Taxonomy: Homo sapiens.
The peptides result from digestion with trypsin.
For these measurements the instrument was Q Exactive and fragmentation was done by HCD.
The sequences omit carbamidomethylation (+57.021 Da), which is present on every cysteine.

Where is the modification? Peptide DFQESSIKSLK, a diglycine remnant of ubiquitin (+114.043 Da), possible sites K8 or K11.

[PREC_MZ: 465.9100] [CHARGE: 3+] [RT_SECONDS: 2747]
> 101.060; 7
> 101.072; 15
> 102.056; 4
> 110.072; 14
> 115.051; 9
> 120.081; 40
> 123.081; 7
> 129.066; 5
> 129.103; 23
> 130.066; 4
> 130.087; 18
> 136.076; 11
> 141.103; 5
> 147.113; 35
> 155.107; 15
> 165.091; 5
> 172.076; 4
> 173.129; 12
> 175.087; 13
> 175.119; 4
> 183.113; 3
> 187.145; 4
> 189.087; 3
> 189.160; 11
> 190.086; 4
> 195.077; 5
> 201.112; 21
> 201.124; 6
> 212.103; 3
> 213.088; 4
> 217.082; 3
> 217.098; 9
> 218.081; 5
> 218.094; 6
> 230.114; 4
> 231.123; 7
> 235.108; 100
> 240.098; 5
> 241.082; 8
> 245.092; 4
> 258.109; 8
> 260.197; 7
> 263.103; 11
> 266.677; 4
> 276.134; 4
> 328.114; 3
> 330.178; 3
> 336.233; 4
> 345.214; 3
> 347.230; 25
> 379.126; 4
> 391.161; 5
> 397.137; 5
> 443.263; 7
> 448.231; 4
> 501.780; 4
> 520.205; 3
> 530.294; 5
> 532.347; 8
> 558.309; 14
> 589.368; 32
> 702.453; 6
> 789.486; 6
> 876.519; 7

The ions y_1 at 147.113, y_2 at 260.197 and y_3 at 347.230 fit K8 and not K11. Site = K8; peptide = DFQESSIK[GG]SLK.

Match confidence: confident, 99%
Assignments: imm. Q at 101.072, imm. E at 102.056, imm. F at 120.081, y_1-H2O at 129.103, y_1-NH3 at 130.087, y_1 at 147.113, internal SI-CO at 173.129, internal SI-H2O at 183.113, internal ES-CO at 189.087, internal SI at 201.124, internal ES at 217.082, internal QE-CO at 230.114, a_2 at 235.108, internal QE-H2O at 240.098, b_2-H2O at 245.092, internal QE at 258.109, y_2 at 260.197, b_2 at 263.103, internal FQ at 276.134, internal K[GG]S at 330.178, y_3 at 347.230, b_3 at 391.161, internal SIK[GG] at 443.263, b_4 at 520.205, internal SSIK[GG] at 530.294, y_9-H2O²⁺ at 558.309, y_4 at 589.368, y_5 at 702.453, y_6 at 789.486, y_7 at 876.519